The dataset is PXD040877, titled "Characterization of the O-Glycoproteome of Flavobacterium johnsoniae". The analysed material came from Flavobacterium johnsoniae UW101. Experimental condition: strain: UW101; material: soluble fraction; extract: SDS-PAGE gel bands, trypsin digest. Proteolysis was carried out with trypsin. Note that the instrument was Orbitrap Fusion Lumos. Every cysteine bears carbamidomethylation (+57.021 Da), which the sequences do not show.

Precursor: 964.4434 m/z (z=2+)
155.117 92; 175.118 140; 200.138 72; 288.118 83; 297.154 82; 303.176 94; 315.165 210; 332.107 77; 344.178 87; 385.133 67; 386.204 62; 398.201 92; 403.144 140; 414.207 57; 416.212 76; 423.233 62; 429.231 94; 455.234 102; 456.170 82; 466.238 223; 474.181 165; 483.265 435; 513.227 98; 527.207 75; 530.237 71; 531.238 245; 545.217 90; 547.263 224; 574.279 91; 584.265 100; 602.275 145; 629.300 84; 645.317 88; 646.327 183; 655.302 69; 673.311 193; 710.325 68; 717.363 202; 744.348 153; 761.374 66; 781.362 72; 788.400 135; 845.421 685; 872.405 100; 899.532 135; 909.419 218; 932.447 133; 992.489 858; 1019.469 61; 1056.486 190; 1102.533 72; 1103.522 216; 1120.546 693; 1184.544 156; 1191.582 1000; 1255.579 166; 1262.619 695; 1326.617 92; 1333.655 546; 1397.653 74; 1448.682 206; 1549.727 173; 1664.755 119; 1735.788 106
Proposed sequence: KADTDAAAQFGAAYPM[Oxidation]GAR (very strong)
Modifications: oxidation on M16 | Molecular formula: C82H126N24O28S | Bonds covered: 14 of 18 | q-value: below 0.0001 | Taxon: Flavobacterium johnsoniae | Measured neutral mass: 1926.872 Da | Order not shown by the fragments: K1-A2, G11-A12, P15-M16, G17-A18
Annotated peaks:
155.117 92 = none; 175.118 140 = y1; 200.138 72 = b2; 288.118 83 = int. ADT; 297.154 82 = b3-18; 303.176 94 = y3; 315.165 210 = b3; 332.107 77 = int. DTD; 344.178 87 = none; 385.133 67 = none; 386.204 62 = none; 398.201 92 = b4-18; 403.144 140 = int. ADTD; 414.207 57 = none; 416.212 76 = b4; 423.233 62 = none; 429.231 94 = none; 455.234 102 = none; 456.170 82 = none; 466.238 223 = none; 474.181 165 = none; 483.265 435 = y5-64; 513.227 98 = b5-18; 527.207 75 = none; 530.237 71 = y5-17; 531.238 245 = b5; 545.217 90 = none; 547.263 224 = y5; 574.279 91 = a6; 584.265 100 = b6-18; 602.275 145 = b6; 629.300 84 = none; 645.317 88 = a7; 646.327 183 = y6-64; 655.302 69 = b7-18; 673.311 193 = b7; 710.325 68 = y6; 717.363 202 = y7-64; 744.348 153 = b8; 761.374 66 = none; 781.362 72 = y7; 788.400 135 = y8-64; 845.421 685 = y9-64; 872.405 100 = b9; 899.532 135 = none; 909.419 218 = y9; 932.447 133 = precursor-64^2+; 992.489 858 = y10-64; 1019.469 61 = b10; 1056.486 190 = y10; 1102.533 72 = none; 1103.522 216 = none; 1120.546 693 = y11-64; 1184.544 156 = y11; 1191.582 1000 = y12-64; 1255.579 166 = y12; 1262.619 695 = y13-64; 1326.617 92 = y13; 1333.655 546 = y14-64; 1397.653 74 = y14; 1448.682 206 = y15-64; 1549.727 173 = y16-64; 1664.755 119 = y17-64; 1735.788 106 = y18-64